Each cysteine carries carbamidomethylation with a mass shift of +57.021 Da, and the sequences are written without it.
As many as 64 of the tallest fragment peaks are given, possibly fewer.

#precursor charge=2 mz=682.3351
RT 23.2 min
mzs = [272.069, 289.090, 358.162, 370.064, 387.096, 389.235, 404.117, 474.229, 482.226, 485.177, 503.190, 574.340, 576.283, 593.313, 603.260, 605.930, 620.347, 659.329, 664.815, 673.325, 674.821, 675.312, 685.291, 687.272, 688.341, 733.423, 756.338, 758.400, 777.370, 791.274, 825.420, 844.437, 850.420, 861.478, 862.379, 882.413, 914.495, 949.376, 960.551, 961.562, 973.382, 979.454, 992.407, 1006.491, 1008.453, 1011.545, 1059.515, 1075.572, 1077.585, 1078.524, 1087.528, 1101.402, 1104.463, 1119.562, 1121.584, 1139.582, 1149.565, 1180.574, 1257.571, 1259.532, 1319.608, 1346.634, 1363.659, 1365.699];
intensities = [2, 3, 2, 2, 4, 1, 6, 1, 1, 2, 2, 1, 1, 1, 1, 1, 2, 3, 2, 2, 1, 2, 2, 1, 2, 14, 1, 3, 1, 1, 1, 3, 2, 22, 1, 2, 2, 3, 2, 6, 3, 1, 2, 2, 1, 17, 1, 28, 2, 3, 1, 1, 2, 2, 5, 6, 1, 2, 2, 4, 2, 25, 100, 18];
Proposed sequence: CQDVQCSLIIK
Posterior probability: 0.99
PTMs: only the fixed ones | Formula: C56H98N16O19S2 | Calculated mass: 1362.6636 Da | Error: -5.8 ppm | Matched intensity: 57% | Cleavages seen: 6 of 10 | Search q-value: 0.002 | Protein's organism: Periconia digitata | Termini: one end was not made by the enzyme
Labelled peaks:
272.069	b2-17
289.090	b2
387.096	b3-17
404.117	b3
485.177	b4-18
503.190	b4
593.313	y10-18^2
673.325	prec-18^2
733.423	y6
791.274	b6
844.437	y7-17
861.478	y7
960.551	y8
973.382	b8-18
1075.572	y9
1104.463	b9
1363.659	prec

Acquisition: Organism: Periconia digitata. Experimental condition: strain: Y3 (CNCM I-4278); material: mycelium. Digestion protease: trypsin. MS/MS acquired on timsTOF Pro.